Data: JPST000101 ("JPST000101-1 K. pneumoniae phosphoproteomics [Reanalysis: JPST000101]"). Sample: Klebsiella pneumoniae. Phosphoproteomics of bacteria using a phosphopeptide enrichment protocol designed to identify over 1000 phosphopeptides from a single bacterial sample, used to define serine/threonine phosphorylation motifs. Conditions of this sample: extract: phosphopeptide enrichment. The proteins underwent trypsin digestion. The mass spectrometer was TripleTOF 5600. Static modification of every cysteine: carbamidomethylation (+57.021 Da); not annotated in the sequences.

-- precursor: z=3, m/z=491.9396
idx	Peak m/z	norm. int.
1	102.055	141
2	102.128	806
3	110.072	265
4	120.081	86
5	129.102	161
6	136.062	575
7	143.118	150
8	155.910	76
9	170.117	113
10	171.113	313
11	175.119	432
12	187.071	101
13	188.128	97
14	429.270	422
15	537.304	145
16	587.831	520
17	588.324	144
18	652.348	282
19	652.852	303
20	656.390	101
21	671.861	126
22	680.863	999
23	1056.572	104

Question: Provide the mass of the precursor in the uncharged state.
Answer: That works out to 1472.797 Da: (m/z − 1.00728) × 3.

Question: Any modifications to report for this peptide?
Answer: No modifications to list.

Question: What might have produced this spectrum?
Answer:
1. LGETSEAILRQTR	99%

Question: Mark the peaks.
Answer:
102.055: imm(E)
143.118: a2+
171.113: b2+
175.119: y1+
187.071: internal-GE
429.270: y7++
537.304: y9++
587.831: y10++
652.348: y11++
652.852: y11++ isotope
656.390: y5-NH3+
671.861: y12-H2O++
680.863: y12++
1056.572: y9-NH3+